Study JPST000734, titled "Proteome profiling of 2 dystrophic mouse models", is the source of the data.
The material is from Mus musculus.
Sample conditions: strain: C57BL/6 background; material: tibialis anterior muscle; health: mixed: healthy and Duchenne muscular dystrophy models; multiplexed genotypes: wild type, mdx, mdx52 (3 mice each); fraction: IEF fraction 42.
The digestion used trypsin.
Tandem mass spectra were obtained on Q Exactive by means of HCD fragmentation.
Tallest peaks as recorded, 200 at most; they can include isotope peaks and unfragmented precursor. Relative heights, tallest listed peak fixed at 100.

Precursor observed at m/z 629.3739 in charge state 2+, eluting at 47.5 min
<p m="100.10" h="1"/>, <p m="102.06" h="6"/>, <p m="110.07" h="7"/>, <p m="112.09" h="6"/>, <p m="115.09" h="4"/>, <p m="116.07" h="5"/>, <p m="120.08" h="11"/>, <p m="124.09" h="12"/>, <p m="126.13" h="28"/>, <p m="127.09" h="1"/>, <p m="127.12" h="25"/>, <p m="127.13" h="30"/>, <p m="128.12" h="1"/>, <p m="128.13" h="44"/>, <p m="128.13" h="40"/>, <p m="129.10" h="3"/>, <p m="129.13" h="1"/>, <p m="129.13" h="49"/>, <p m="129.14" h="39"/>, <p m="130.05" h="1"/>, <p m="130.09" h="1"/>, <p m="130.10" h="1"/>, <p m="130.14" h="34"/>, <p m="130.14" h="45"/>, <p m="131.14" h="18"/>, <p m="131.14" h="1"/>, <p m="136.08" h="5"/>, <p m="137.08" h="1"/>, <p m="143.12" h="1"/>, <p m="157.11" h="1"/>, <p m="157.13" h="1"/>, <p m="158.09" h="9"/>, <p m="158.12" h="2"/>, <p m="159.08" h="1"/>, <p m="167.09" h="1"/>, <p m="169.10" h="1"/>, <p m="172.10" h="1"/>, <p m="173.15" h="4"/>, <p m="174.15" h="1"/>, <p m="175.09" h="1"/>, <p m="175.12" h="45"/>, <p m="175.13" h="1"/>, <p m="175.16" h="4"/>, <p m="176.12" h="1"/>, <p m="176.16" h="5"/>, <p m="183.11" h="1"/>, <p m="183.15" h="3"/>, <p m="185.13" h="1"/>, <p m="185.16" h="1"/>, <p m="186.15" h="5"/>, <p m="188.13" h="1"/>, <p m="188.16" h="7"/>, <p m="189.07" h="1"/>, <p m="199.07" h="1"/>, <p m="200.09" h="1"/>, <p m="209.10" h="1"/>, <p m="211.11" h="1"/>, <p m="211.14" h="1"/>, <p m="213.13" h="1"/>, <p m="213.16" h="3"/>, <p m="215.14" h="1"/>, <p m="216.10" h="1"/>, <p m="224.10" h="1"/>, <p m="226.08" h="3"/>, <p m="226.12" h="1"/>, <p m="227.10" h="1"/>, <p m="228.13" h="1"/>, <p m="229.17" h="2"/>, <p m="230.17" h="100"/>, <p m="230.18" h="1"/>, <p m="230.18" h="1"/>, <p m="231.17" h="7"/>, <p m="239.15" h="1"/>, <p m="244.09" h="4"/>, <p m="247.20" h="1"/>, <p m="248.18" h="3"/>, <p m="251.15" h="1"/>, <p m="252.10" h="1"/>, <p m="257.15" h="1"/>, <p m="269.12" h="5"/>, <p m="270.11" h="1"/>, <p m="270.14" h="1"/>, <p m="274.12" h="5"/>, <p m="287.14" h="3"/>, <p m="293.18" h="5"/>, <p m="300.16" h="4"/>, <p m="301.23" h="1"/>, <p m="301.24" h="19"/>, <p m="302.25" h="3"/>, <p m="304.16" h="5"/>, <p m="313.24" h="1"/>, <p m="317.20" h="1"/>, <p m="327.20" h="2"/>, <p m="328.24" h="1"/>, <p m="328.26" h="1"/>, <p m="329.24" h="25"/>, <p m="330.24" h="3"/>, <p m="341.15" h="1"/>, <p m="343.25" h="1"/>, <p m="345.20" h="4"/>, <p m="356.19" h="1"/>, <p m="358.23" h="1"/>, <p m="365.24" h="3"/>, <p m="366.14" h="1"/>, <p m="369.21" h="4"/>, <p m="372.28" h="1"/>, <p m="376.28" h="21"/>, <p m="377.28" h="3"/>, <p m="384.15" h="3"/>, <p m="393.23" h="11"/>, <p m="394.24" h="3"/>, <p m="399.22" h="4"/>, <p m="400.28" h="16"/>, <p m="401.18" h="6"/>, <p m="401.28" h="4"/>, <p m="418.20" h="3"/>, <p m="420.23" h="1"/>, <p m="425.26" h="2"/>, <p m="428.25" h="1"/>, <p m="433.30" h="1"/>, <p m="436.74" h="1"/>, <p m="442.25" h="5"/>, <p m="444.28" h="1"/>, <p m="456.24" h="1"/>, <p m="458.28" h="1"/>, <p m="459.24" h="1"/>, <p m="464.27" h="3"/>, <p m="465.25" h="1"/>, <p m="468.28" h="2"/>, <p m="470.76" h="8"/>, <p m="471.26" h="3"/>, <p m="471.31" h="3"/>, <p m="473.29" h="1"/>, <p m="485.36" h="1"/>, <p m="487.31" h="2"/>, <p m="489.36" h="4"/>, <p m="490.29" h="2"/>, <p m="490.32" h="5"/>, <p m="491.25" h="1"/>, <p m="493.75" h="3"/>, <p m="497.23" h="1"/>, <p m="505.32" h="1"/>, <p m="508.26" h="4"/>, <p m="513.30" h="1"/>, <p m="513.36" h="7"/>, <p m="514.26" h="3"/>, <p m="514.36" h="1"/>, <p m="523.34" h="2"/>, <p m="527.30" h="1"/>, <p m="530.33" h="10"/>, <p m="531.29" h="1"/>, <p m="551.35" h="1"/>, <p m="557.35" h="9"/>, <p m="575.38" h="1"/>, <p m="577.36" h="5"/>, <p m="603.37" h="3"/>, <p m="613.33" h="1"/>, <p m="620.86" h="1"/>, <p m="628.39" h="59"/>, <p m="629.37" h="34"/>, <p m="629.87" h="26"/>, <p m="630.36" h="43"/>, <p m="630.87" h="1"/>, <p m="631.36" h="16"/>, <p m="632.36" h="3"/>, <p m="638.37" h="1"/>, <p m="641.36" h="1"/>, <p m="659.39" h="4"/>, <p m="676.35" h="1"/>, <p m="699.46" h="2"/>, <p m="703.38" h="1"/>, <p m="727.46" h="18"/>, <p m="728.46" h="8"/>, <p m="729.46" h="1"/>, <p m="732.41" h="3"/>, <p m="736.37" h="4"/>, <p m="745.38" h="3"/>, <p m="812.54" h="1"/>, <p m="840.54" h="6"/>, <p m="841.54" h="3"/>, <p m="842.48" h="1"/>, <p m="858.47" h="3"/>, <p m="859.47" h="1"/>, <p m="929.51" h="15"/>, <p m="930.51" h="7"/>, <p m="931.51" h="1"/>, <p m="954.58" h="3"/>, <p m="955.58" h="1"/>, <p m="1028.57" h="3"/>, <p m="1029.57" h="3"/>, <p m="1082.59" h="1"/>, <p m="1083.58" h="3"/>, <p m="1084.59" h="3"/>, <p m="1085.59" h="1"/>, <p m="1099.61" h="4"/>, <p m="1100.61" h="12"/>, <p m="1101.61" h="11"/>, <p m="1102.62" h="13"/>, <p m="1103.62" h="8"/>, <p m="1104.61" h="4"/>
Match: (+229.16)-VALDVLNER
Match confidence: 99%
PTMs: a TMT 6/10/11-plex tag on the N-terminus | Share of listed intensity explained: 61% | Bond coverage: 7 of 8 | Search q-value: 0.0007 | Stretches of unproven order: D4-V5
Peak assignments: 175.12: y1, 304.16: y2, 418.20: y3, 531.29: y4, 745.38: y6, 858.47: y7, 929.51: y8, 329.24: b1, 400.28: b2, 513.36: b3, 727.46: b5, 840.54: b6, 954.58: b7, 157.11: y1-H2O, 158.09: y1-NH3, 287.14: y2-NH3, 401.18: y3-NH3, 514.26: y4-NH3, 613.33: y5-NH3, 301.24: a1, 372.28: a2, 485.36: a3, 699.46: a5, 812.54: a6, 620.86: p-NH3(2+), 629.37: p(2+), 300.16: ALD internal, 327.20: VLN internal, 399.22: ALDV internal, 456.24: VLNE internal, 102.06: imm. E, 112.09: imm. R-NH3, 230.17: tag ion, 126.13: tag reporter, 127.12: tag reporter, 127.13: tag reporter, 128.12: tag reporter, 128.13: tag reporter, 128.13: tag reporter, 129.13: tag reporter, 129.13: tag reporter, 129.14: tag reporter, 130.14: tag reporter, 130.14: tag reporter, 131.14: tag reporter, 131.14: tag reporter, 176.12: y1 M+1, 231.17: tag ion M+1, 302.25: a1 M+1, 330.24: b1 M+1, 401.28: b2 M+1, 514.36: b3 M+1, 629.87: p(2+) M+1, 728.46: b5 M+1, 729.46: b5 M+2, 841.54: b6 M+1, 859.47: y7 M+1, 930.51: y8 M+1, 931.51: y8 M+2, 955.58: b7 M+1